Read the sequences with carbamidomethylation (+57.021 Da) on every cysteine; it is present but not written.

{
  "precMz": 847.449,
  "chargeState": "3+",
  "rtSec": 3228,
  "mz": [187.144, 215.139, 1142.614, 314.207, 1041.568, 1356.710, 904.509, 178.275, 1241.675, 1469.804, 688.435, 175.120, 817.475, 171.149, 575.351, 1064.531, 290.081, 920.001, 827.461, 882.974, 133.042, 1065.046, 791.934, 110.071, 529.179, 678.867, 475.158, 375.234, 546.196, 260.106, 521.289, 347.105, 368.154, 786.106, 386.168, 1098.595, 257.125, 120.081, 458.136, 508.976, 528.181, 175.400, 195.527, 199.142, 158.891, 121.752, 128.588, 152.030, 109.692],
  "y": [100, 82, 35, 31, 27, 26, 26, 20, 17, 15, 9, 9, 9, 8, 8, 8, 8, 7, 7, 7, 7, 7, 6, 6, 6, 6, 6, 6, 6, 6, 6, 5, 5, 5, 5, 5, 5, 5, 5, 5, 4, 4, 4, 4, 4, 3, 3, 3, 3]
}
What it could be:
1) TLVVCEGQALLDVTHSELTVTVR (prob. 0.99)
Modifications: only the fixed ones
Elemental formula: C109H186N30O37S
Calculated monoisotopic mass: 2539.3316 Da
Matched intensity: 81%
Bond coverage: 16 of 22
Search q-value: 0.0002
Protein match: Laminin subunit alpha-5 (LAMA5, O15230)
Position in protein: 1342-1364
Species: Homo sapiens
Residues whose order the peaks leave open: T1-L2, C5-E6, G7-Q8, A9-L10, T19-V20, T21-V22
Peak annotations: y1 175.120; y3 375.234; y5 575.351; y6 688.435; y7 817.475; y8 904.509; y9 1041.568; y9^2+ 521.289; y10 1142.614; y11 1241.675; y12 1356.710; y13 1469.804; y15^2+ 827.461; y17^2+ 920.001; y19^2+ 1064.531; b2 215.139; b3 314.207; y16-17^2+ 882.974; a2 187.144; internal VV-28 171.149; internal VV 199.142; internal GQA 257.125; internal VC 260.106; internal CE 290.081; internal EGQA 386.168; internal CEGQ 475.158; immonium H 110.071; immonium C(cam) 133.042

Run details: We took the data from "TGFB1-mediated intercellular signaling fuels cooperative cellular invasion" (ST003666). Sample origin: Homo sapiens. Sample details: material: conditioned medium; strain: follower subpopulation. Proteolysis was carried out with trypsin. The mass spectrometer used was Thermo Orbitrap Fusion Lumos Tribrid, with HCD as the fragmentation method.